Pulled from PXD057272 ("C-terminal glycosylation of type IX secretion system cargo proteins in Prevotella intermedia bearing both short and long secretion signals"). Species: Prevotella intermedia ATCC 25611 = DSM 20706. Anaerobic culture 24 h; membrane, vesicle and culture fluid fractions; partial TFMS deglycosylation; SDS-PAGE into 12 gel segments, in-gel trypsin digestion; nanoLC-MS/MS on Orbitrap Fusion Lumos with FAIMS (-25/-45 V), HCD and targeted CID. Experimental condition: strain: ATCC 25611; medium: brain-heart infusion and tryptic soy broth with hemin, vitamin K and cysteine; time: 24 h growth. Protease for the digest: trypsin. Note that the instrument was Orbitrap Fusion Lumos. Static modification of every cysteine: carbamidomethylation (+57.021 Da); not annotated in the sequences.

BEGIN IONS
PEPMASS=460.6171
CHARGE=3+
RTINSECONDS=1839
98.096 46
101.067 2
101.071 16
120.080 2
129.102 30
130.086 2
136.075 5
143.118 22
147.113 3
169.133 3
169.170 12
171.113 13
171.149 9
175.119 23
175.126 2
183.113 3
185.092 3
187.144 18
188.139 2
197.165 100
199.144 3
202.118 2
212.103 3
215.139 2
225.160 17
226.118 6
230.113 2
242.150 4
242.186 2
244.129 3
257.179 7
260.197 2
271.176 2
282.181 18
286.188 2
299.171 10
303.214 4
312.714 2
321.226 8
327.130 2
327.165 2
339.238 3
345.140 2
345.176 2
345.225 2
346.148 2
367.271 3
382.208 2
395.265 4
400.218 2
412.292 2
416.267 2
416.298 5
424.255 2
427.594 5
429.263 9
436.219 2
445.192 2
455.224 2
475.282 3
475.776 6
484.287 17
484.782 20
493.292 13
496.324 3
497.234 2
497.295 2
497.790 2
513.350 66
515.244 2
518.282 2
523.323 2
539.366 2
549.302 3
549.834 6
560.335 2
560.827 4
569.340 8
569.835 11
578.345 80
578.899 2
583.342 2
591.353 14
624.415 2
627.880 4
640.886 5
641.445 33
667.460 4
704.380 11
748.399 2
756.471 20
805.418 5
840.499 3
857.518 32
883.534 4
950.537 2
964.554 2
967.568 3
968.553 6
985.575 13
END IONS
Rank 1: [+26.0157]-VVGLQTDKPLKR (high, 85%); or other (very low, 15%)
Precursor error: -0.1 ppm
Intensity explained: 76%
Cleavages seen: 11 of 11
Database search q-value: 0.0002
Precursor neutral mass: 1378.829 Da
What each peak is:
a_1 98.096
immonium Q 101.071
internal GL-CO 143.118
internal GL 171.113
y_1 175.119
a_2 197.165
internal QT-CO 202.118
internal QT-H2O 212.103
b_2 225.160
internal QT 230.113
internal LQ 242.150
internal LK 242.186
internal DK 244.129
y_4++ 257.179
b_3 282.181
y_2-NH3 286.188
internal GLQ 299.171
y_2 303.214
y_5-NH3++ 312.714
y_5++ 321.226
internal QTD-H2O 327.130
internal TDK-H2O 327.165
internal KPL 339.238
internal QTD 345.140
internal TDK 345.176
a_4 367.271
b_4 395.265
internal GLQT 400.218
y_3 416.298
y_7++ 429.263
y_8-H2O++ 484.287
y_8-NH3++ 484.782
y_8++ 493.292
y_4-NH3 496.324
y_4 513.350
b_5 523.323
y_9++ 549.834
y_10-H2O++ 569.340
y_10-NH3++ 569.835
y_10++ 578.345
y_5-NH3 624.415
y_11++ 627.880
y_5 641.445
y_6 756.471
y_7-NH3 840.499
y_7 857.518
b_9 964.554
y_8-H2O 967.568
y_8-NH3 968.553
y_8 985.575